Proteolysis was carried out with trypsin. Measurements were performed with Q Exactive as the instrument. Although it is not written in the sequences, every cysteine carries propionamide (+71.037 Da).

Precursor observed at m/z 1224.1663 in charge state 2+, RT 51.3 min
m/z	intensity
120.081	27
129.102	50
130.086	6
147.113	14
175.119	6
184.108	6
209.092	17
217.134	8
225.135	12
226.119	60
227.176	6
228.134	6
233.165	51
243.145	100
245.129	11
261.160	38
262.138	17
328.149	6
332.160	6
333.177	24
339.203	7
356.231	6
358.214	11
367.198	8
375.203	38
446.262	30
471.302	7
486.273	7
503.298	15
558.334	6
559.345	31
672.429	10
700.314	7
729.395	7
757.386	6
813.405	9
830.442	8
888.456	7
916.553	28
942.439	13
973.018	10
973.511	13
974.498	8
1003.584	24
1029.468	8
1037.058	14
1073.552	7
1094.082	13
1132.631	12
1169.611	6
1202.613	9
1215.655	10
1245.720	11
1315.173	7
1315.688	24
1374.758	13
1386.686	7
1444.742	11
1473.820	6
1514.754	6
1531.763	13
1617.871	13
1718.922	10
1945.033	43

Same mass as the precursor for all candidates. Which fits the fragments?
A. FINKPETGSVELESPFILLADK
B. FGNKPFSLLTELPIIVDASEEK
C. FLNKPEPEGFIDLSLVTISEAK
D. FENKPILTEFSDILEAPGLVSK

A, i.e. FINKPETGSVELESPFILLADK. Matching the b and y ions to the spectrum gives 30 for A, 1 for B, 10 for C and 5 for D.

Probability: 0.99
Ion assignments:
120.081 → F immonium
129.102 → y1-H2O
130.086 → y1-NH3
147.113 → y1
217.134 → internal PF-CO
227.176 → internal IL
228.134 → internal IN
233.165 → a2
243.145 → b2-H2O
245.129 → internal PF
261.160 → b2
262.138 → y2
328.149 → internal PET
332.160 → internal SPF
333.177 → y3
356.231 → internal INK
358.214 → internal PFI
375.203 → b3
446.262 → y4
486.273 → b4-NH3
503.298 → b4
559.345 → y5
672.429 → y6
729.395 → b6
757.386 → b14-H2O++
813.405 → b7-NH3
830.442 → b7
888.456 → b16++
916.553 → y8
973.018 → y18++
973.511 → y18++ isotope
974.498 → b9
1003.584 → y9
1037.058 → y19++
1073.552 → b10
1094.082 → y20++
1132.631 → y10
1202.613 → b11
1215.655 → precursor-NH3++
1245.720 → y11
1315.688 → b12
1374.758 → y12
1444.742 → b13
1473.820 → y13
1514.754 → b14-NH3
1531.763 → b14
1617.871 → y15
1718.922 → y16
1945.033 → y18